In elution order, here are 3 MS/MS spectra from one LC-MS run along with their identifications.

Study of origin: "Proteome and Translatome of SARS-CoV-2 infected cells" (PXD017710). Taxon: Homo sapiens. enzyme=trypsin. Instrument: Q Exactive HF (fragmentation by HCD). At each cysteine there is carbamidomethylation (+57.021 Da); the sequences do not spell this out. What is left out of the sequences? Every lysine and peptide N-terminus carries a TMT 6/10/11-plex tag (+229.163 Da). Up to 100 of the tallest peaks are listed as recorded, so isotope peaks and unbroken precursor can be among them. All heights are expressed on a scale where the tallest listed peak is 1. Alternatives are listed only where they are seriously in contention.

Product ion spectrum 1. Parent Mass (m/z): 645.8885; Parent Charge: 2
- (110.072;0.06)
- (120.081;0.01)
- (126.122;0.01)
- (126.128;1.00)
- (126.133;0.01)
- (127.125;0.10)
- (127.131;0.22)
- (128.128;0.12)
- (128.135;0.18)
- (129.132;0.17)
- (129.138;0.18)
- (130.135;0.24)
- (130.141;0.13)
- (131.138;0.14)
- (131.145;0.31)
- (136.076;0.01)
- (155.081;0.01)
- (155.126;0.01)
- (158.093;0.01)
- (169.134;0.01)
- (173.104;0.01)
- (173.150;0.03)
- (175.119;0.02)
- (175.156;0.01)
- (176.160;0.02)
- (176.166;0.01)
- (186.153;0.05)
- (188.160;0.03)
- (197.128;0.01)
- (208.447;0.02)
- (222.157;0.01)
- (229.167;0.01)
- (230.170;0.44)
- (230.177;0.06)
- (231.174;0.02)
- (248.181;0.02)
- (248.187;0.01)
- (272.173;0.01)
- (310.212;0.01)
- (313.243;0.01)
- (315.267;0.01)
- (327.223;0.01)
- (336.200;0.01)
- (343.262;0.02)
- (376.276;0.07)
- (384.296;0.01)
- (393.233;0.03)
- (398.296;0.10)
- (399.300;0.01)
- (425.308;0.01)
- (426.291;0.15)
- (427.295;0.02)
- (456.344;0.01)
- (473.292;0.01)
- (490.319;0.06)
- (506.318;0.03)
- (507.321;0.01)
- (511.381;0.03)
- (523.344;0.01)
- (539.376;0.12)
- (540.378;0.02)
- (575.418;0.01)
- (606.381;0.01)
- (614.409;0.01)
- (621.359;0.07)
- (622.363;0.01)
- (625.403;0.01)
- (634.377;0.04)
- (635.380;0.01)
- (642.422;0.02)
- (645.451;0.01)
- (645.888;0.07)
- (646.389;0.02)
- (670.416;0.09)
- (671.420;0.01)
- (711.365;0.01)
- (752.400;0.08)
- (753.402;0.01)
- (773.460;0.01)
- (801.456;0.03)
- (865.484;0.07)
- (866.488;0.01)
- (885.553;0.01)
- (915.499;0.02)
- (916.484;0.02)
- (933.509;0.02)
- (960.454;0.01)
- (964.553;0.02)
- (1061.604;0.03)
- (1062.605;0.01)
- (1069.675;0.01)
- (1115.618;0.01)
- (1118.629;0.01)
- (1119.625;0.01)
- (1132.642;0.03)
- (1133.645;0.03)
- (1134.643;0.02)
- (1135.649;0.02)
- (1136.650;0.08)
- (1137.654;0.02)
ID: PVLMMNK
Assignment confidence: 99%
Explained peaks:
y(1) +K: 376.276
y(2) +N: 490.319
y(3) +M: 621.359
y(4) +M: 752.400
y(5) +L: 865.484
y(6) +V: 964.553
b(1) +P: 327.223
b(2) +V: 426.291
b(3) +L: 539.376
b(4) +M: 670.416
b(5) +M: 801.456
b(6) +N: 915.499
y(2)-NH3: 473.292
a(2): 398.296
a(3): 511.381
a(4): 642.422
a(5): 773.460
p++: 645.888
intact tag: 230.170
reporter ion: 126.122
reporter ion: 126.128
reporter ion: 126.133
reporter ion: 127.125
reporter ion: 127.131
reporter ion: 128.128
reporter ion: 128.135
reporter ion: 129.132
reporter ion: 129.138
reporter ion: 130.135
reporter ion: 130.141
reporter ion: 131.138
reporter ion: 131.145
intact tag M+1: 231.174
a(2) M+1: 399.300
b(2) M+1: 427.295
b(3) M+1: 540.378
y(3) M+1: 622.363
p++ M+1: 646.389
b(4) M+1: 671.420
y(4) M+1: 753.402
y(5) M+1: 866.488

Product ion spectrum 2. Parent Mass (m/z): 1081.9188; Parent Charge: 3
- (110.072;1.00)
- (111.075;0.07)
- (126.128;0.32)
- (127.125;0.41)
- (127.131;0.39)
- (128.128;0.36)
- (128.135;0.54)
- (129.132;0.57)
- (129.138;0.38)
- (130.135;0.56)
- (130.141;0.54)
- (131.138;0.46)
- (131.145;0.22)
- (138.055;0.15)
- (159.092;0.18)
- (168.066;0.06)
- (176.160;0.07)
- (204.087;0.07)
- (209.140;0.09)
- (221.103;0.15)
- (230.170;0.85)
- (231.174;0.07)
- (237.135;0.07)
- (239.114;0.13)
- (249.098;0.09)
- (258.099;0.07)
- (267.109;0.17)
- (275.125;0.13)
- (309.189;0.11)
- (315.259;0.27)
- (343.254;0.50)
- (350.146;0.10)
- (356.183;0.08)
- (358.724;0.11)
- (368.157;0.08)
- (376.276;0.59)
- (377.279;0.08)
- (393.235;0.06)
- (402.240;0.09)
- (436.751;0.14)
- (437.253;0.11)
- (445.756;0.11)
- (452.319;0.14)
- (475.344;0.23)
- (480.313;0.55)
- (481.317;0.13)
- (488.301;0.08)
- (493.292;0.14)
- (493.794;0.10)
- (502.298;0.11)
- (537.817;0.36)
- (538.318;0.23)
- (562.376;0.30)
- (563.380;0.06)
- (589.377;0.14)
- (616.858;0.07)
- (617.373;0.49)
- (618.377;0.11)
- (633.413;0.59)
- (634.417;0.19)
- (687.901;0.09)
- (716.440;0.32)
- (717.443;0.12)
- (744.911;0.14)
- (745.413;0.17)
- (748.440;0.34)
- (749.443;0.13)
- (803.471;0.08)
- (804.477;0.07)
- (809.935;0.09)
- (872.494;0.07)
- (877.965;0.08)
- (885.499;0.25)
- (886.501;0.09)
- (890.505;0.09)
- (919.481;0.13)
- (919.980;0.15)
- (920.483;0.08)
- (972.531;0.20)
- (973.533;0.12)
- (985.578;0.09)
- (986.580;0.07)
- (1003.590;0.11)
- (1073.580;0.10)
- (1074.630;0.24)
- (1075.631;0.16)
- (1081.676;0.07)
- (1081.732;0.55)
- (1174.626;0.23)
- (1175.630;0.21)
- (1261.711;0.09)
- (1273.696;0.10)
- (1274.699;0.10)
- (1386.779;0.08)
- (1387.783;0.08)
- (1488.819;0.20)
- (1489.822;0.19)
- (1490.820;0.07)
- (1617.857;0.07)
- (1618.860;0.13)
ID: LHHVSSLAWLDEHTLVTTSHDASVK picked at isotope +2
Assignment confidence: 99%
Explained peaks:
y(1) +K: 376.276
y(2) +V: 475.344
y(3) +S: 562.376
y(4) +A: 633.413
y(5) +D: 748.440
y(6) +H: 885.499
y(7) +S: 972.531
y(8) +T: 1073.580
y(9) +T: 1174.626
y(10) +V: 1273.696
y(11) +L: 1386.779
b(1) +L: 343.254
b(2) +H: 480.313
b(3) +H: 617.373
b(3)++: 309.189
b(4) +V: 716.440
b(4)++: 358.724
b(5) +S: 803.471
b(5)++: 402.240
b(6) +S: 890.505
b(6)++: 445.756
b(7) +L: 1003.590
b(7)++: 502.298
b(8) +A: 1074.630
b(8)++: 537.817
b(11) +WLD: 1488.819
b(11)++: 744.911
b(12) +E: 1617.857
b(13)++ +H: 877.965
b(5)-H2O++: 393.235
b(6)-H2O: 872.494
b(6)-H2O++: 436.751
b(7)-H2O: 985.578
b(7)-H2O++: 493.292
b(14)-H2O++: 919.481
a(1): 315.259
a(2): 452.319
a(3): 589.377
internal HV-CO: 209.140
internal HT-H2O: 221.103
internal HV: 237.135
internal HT: 239.114
internal EH-H2O: 249.098
internal EH: 267.109
internal HH: 275.125
internal EHT-H2O: 350.146
internal EHT: 368.157
immonium H: 110.072
immonium W: 159.092
intact tag: 230.170
reporter ion: 126.128
reporter ion: 127.125
reporter ion: 127.131
reporter ion: 128.128
reporter ion: 128.135
reporter ion: 129.132
reporter ion: 129.138
reporter ion: 130.135
reporter ion: 130.141
reporter ion: 131.138
reporter ion: 131.145
immonium H M+1: 111.075
intact tag M+1: 231.174
y(1) M+1: 377.279
b(6)-H2O++ M+1: 437.253
b(2) M+1: 481.317
b(7)-H2O++ M+1: 493.794
b(8)++ M+1: 538.318
y(3) M+1: 563.380
b(3) M+1: 618.377
y(4) M+1: 634.417
b(4) M+1: 717.443
b(11)++ M+1: 745.413
y(5) M+1: 749.443
b(5) M+1: 804.477
y(6) M+1: 886.501
b(14)-H2O++ M+1: 919.980
b(14)-H2O++ M+2: 920.483
y(7) M+1: 973.533
b(7)-H2O M+1: 986.580
b(8) M+1: 1075.631
y(9) M+1: 1175.630
y(10) M+1: 1274.699
y(11) M+1: 1387.783
b(11) M+1: 1489.822
b(11) M+2: 1490.820
b(12) M+1: 1618.860

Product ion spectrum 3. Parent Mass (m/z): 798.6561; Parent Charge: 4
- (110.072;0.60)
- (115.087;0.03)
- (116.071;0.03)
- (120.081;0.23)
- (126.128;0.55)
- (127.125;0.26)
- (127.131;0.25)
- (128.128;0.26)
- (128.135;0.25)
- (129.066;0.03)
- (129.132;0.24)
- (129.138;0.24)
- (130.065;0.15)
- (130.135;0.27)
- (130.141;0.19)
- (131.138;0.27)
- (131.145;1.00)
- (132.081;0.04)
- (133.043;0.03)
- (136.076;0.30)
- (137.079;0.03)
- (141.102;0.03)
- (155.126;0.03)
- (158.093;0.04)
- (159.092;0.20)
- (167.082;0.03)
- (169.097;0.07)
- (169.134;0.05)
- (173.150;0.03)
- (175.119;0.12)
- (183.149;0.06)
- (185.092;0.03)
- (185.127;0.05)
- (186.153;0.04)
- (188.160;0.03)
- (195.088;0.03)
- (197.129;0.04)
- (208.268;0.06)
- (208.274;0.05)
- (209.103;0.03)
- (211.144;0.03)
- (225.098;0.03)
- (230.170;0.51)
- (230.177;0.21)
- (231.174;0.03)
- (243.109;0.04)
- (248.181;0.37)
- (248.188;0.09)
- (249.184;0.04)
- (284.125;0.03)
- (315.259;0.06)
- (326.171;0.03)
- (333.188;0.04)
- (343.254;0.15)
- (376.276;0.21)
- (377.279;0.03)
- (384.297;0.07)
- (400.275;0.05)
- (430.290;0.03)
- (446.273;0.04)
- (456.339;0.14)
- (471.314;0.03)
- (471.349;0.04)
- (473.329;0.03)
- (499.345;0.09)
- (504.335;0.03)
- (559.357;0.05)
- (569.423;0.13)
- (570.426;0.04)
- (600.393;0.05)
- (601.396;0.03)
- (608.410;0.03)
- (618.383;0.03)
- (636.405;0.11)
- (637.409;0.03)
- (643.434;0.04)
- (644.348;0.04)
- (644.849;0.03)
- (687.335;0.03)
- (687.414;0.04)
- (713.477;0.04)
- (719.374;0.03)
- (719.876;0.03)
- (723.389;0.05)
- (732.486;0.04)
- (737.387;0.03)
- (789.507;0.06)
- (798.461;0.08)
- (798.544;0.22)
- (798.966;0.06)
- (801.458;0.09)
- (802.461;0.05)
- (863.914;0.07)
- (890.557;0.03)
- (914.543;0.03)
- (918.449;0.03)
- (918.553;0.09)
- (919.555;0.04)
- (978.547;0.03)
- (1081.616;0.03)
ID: LLIYGEYCSHMEHAQNTLNQLLASR picked at isotope +1
Assignment confidence: 99%
Explained peaks:
y(1) +R: 175.119
y(3) +AS: 333.188
y(4) +L: 446.273
y(5) +L: 559.357
y(6) +Q: 687.414
y(7) +N: 801.458
y(8) +L: 914.543
b(1) +L: 343.254
b(2) +L: 456.339
b(3) +I: 569.423
b(4) +Y: 732.486
b(5) +G: 789.507
b(6) +E: 918.553
b(7) +Y: 1081.616
y(1)-NH3: 158.093
a(1): 315.259
a(6): 890.557
immonium H: 110.072
immonium C(cam): 133.043
immonium Y: 136.076
intact tag: 230.170
reporter ion: 126.128
reporter ion: 127.125
reporter ion: 127.131
reporter ion: 128.128
reporter ion: 128.135
reporter ion: 129.132
reporter ion: 129.138
reporter ion: 130.135
reporter ion: 130.141
reporter ion: 131.138
reporter ion: 131.145
immonium Y M+1: 137.079
intact tag M+1: 231.174
b(3) M+1: 570.426
y(7) M+1: 802.461
b(6) M+1: 919.555